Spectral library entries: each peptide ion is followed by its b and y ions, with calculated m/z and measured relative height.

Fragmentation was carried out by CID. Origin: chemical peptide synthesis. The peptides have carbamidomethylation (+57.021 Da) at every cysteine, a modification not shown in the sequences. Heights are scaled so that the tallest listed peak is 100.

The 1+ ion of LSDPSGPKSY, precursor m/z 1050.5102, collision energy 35
494.261=5.0 y_4
500.235=2.0 b_5
551.282=6.0 y_5
557.257=1.0 b_6
638.314=2.0 y_6
735.367=100.0 y_7
782.404=4.0 b_8
850.394=4.0 y_8
869.436=6.0 b_9
937.426=1.0 y_9

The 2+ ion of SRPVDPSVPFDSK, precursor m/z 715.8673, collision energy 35
234.145=7.0 y_2
244.140=3.0 b_2
349.172=3.0 y_3
440.262=1.0 b_4
496.240=2.0 y_4
555.289=100.0 b_5
593.293=54.0 y_5
594.301=9.0 y_11^2
652.341=1.0 b_6
672.351=1.0 y_12^2
692.361=11.0 y_6
739.373=9.0 b_7
838.442=53.0 b_8
876.446=86.0 y_8
991.473=2.0 y_9
1082.563=3.0 b_10
1187.594=10.0 y_11
1197.590=27.0 b_11
1284.622=3.0 b_12

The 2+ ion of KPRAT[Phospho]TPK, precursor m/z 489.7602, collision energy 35
147.113=15.0 y_1
226.155=89.0 b_2
227.150=11.0 b_4^2
244.166=95.0 y_2
299.136=7.0 y_5^2
317.657=4.0 b_5^2
345.213=44.0 y_3
368.181=46.0 b_6^2
377.186=78.0 y_6^2
382.256=28.0 b_3
416.707=32.0 b_7^2
425.713=100.0 y_7^2
453.293=39.0 b_4
526.227=3.0 y_4
597.264=19.0 y_5
634.307=35.0 b_5
735.355=42.0 b_6
753.365=23.0 y_6
832.408=26.0 b_7
850.418=46.0 y_7

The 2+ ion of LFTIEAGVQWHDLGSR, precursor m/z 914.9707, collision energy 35
262.151=1.0 y_2
319.172=9.4 y_3
362.207=7.3 b_3
432.257=34.4 y_4
475.292=4.2 b_4
499.744=4.2 y_8^2
547.283=28.1 y_5
549.278=1.0 y_9^2
577.789=3.1 y_10^2
604.334=4.2 b_5
613.307=13.5 y_11^2
641.833=2.1 b_11^2
675.371=8.3 b_6
677.829=12.5 y_12^2
684.342=52.1 y_6
699.346=5.2 b_12^2
732.393=10.4 b_7
734.371=22.9 y_13^2
755.888=4.2 b_13^2
784.399=9.4 b_14^2
784.894=59.4 y_14^2
827.915=9.4 b_15^2
831.461=12.5 b_8
858.429=15.6 y_15^2
870.422=75.0 y_7
959.520=6.2 b_9
998.480=69.8 y_8
1097.549=24.0 y_9
1145.599=6.2 b_10
1154.570=100.0 y_10
1225.607=72.9 y_11
1282.658=21.9 b_11
1354.650=38.5 y_12
1397.685=29.2 b_12
1467.734=7.3 y_13
1510.769=10.4 b_13
1567.790=3.1 b_14
1568.782=7.3 y_14
1654.822=4.2 b_15

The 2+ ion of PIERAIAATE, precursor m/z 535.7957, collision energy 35
211.144=3.0 b_2
249.108=46.0 y_2
284.166=1.0 b_5^2
320.145=11.0 y_3
340.187=5.0 b_3
340.708=3.0 b_6^2
366.206=2.0 y_7^2
376.227=8.0 b_7^2
391.182=18.0 y_4
411.745=23.0 b_8^2
462.269=55.0 b_9^2
487.269=4.0 y_9^2
496.288=4.0 b_4
504.266=14.0 y_5
567.325=8.0 b_5
575.304=1.0 y_6
680.409=67.0 b_6
731.405=4.0 y_7
751.446=51.0 b_7
822.483=100.0 b_8
860.447=22.0 y_8
923.531=32.0 b_9
973.531=3.0 y_9

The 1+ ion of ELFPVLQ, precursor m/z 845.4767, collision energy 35
260.160=6.0 y_2
390.202=2.0 b_3
456.282=100.0 y_4
487.255=1.0 b_4
586.324=14.0 b_5
603.350=25.0 y_5
699.408=78.0 b_6

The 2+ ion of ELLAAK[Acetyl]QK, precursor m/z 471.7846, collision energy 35
147.113=4.0 y_1
243.134=16.0 b_2
275.171=18.0 y_2
294.179=5.0 y_5^2
350.721=32.0 y_6^2
356.218=17.0 b_3
398.732=3.0 b_7^2
407.263=2.0 y_7^2
427.255=11.0 b_4
445.277=76.0 y_3
498.292=7.0 b_5
516.314=100.0 y_4
587.351=79.0 y_5
668.398=3.0 b_6
700.435=37.0 y_6
796.456=6.0 b_7
813.519=2.0 y_7

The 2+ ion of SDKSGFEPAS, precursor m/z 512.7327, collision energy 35
177.087=3.0 y_2
203.066=6.0 b_2
274.140=53.0 y_3
331.161=6.0 b_3
376.167=1.0 b_7^2
403.182=22.0 y_4
411.703=3.0 y_8^2
418.193=3.0 b_4
424.693=23.0 b_8^2
460.211=93.0 b_9^2
469.217=5.0 y_9^2
475.215=5.0 b_5
550.251=4.0 y_5
607.272=3.0 y_6
622.283=31.0 b_6
694.304=18.0 y_7
751.326=100.0 b_7
822.399=12.0 y_8
919.416=16.0 b_9